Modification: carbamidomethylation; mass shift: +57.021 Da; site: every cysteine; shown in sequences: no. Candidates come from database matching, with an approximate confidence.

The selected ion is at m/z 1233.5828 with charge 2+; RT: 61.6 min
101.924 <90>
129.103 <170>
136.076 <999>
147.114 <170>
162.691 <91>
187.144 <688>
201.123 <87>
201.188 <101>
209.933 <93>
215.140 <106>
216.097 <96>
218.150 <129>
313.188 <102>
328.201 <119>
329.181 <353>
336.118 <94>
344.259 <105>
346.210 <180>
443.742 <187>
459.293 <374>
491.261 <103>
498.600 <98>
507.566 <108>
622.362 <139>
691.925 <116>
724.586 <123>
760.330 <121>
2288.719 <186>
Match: TLGGYGDGGMIVTNSEEYYLQAK, probability 90%
Precursor mass error: +3.6 ppm | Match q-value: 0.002 | Precursor neutral mass: 2465.151 Da | Residues whose order the peaks leave open: T1-L2, Y5-Y18
Fragment assignments:
ion	m/z
y1	147.114
y2	218.150
y3	346.210
y4	459.293
y5	622.362
b2	215.140
b4	329.181
y1-H2O	129.103
y2-NH3	201.123
y3-H2O	328.201
b9-H2O	760.330
a2	187.144
int TN	216.097
int LQA	313.188
int YGD	336.118
imm Y	136.076

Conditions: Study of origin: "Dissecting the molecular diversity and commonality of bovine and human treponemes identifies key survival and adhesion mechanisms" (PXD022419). Experimental condition: material: cell pellet. The protease used was trypsin. Mass spectrometer: Q Exactive.